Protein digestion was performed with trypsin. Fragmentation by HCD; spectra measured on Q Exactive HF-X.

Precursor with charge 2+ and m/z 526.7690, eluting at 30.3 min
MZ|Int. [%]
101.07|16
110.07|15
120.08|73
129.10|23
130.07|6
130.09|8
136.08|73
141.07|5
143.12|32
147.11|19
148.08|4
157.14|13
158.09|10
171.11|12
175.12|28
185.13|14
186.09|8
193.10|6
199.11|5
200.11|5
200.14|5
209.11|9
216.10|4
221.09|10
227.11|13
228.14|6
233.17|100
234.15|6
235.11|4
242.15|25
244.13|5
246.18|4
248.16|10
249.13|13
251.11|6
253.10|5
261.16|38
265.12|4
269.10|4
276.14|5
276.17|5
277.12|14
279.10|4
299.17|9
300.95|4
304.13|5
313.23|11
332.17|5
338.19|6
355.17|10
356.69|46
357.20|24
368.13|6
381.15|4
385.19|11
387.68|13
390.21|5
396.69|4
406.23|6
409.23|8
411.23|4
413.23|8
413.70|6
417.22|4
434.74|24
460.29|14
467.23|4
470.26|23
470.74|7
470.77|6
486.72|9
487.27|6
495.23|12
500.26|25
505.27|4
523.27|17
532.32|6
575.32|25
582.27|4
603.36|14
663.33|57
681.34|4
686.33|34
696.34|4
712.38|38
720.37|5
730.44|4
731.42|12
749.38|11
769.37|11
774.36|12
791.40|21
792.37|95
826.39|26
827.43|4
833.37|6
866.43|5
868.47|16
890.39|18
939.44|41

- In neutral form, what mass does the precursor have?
  The value is 1051.523 Da, the product of (m/z − 1.00728) and 2.

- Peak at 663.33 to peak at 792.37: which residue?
  Measured gap 129.04 versus residue mass 129.04: a match to glutamate (E).

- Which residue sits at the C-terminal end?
  Arginine, i.e. R.

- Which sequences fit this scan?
  IFEYSHTR 0.99

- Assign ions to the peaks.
  233.17 a(2), 792.37 y(6), 120.08 imm. F, 136.08 imm. Y, 663.33 y(5), 939.44 y(7), 261.16 b(2), 175.12 y(1), 500.26 y(4), 110.07 imm. H, 277.12 internal FE, 249.13 internal FE-CO, 387.68 y(6)-H2O^2, 774.36 y(6)-H2O, 158.09 y(1)-NH3, 413.23 y(3), 251.11 internal YS, 332.17 y(5)^2, 276.17 y(2), 390.21 b(3), 396.69 y(6)^2
Likely interfering peptide: YGM(ox)YNAYR/2 at m/z 527.23, with 221.09 b(2), 338.19 y(2), 409.23 y(3), 523.27 y(4), 686.33 y(5), 833.37 y(6), 890.39 y(7)